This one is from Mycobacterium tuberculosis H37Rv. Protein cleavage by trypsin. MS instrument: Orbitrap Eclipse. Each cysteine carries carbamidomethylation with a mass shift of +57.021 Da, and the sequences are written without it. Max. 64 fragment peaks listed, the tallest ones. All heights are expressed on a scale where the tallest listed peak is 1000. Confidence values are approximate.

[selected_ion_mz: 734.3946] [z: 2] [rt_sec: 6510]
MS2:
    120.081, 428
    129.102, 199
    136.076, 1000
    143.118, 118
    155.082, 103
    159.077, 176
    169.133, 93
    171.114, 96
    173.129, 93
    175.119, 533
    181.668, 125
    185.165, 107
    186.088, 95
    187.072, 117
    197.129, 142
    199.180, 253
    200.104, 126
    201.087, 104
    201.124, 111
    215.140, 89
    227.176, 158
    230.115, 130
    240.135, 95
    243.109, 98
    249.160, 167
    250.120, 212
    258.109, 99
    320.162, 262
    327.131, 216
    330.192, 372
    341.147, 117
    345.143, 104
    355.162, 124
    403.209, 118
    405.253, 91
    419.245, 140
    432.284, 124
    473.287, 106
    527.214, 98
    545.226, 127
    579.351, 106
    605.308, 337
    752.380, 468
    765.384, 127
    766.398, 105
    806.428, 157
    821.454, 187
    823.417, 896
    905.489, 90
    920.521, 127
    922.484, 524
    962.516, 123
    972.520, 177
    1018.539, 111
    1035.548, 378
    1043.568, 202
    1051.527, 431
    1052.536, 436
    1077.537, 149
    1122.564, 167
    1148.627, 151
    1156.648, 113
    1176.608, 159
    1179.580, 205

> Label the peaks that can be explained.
[(120.081, "imm. F"), (129.102, "a2"), (136.076, "imm. Y"), (201.124, "y2-NH3"), (320.162, "b3"), (432.284, "y4"), (579.351, "y5"), (821.454, "y7"), (920.521, "y8"), (1035.548, "y9"), (1148.627, "y10")]

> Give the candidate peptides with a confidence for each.
VGYIDVNQFTLAK - confident
Likely interfering peptide: ADTGAEVAFGELMR [z=2] - y1 175.119, b2 187.072, b4 345.143, y3 419.245, y5 605.308, y6 752.380, y7 823.417, y8 922.484, y9 1051.527, y10 1122.564, y11 1179.580